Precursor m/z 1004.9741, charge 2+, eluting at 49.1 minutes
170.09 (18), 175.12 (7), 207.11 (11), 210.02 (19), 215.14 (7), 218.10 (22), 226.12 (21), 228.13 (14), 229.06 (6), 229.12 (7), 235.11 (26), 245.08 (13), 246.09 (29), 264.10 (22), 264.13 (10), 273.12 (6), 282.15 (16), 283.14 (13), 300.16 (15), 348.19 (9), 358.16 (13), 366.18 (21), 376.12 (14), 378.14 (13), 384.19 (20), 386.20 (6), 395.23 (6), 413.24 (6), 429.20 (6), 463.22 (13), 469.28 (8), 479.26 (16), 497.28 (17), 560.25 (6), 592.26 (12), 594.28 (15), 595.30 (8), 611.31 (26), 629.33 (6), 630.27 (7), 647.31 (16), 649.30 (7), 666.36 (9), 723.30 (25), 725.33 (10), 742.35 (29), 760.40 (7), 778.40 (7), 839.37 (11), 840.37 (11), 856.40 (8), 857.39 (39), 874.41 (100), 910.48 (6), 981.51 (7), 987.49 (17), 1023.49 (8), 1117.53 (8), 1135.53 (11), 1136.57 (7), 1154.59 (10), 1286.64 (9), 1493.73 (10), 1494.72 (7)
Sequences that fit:
* YALDEMPTTLPQGTINMN, probability 99%
Intensity explained: 53%
Protein match: Myosin phosphatase Rho-interacting protein (MPRIP, Q6WCQ1)
Residues: 84-101
Residues the ladder does not order: Y1-A2, P7-T9, P11-Q12, G13-I15, M17-N18
Interpreted peaks:
264.10 y2+
378.14 y3+
649.30 y6+
874.41 y8+
987.49 y9+
1286.64 y12+
235.11 b2+
348.19 b3+
463.22 b4+
592.26 b5+
723.30 b6+
1135.53 b10+
246.09 y2-H2O+
856.40 y8-H2O+
857.39 y8-NH3+
1117.53 b10-H2O+
207.11 a2+
283.14 int(PQG)
300.16 int(ALD)
358.16 int(LDE)
376.12 int(DEM)
384.19 int(PQGT)
386.20 int(GTIN)
413.24 int(PTTL)
429.20 int(ALDE)
611.31 int(PQGTIN)

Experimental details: The sample derives from Homo sapiens. Conditions of this sample: strain: HEK293T; material: cells; genotype: overexpression of GFP-USF2; treatment: GFP-Trap pull-down (bait GFP-USF2); extract: GFP-Trap eluate. The proteins were cleaved with trypsin. Instrument and fragmentation method: Orbitrap Exploris 240, HCD.